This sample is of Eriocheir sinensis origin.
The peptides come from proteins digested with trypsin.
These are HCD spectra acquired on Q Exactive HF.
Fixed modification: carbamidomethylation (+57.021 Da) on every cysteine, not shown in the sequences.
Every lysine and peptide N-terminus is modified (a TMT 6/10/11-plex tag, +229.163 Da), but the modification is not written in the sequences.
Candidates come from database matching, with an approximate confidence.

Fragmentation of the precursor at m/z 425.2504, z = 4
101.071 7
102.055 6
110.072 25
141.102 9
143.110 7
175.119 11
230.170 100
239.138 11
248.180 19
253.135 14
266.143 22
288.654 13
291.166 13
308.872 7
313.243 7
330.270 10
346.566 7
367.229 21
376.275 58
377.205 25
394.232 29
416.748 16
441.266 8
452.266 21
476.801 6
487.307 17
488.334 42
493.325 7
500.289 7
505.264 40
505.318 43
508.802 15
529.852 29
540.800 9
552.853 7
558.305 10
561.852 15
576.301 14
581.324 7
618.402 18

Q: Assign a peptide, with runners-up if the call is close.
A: M[Oxidation]QAM[Oxidation]KLEK
Certainty: 0.99
Next best: -

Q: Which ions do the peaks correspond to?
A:
101.071 → imm. Q
102.055 → imm. E
230.170 → tag ion
376.275 → y1
377.205 → b1
441.266 → y7^3+
487.307 → y2-18
488.334 → y4^2+
505.264 → b2
505.318 → y2
529.852 → y5-64^2+
540.800 → b5^2+
561.852 → y5^2+
576.301 → b3
618.402 → y3

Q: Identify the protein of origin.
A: Tropomyosin (A4URH3), residues 8 to 15.

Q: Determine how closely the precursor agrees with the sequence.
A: Expected m/z 425.2529; deviation -5.8 ppm.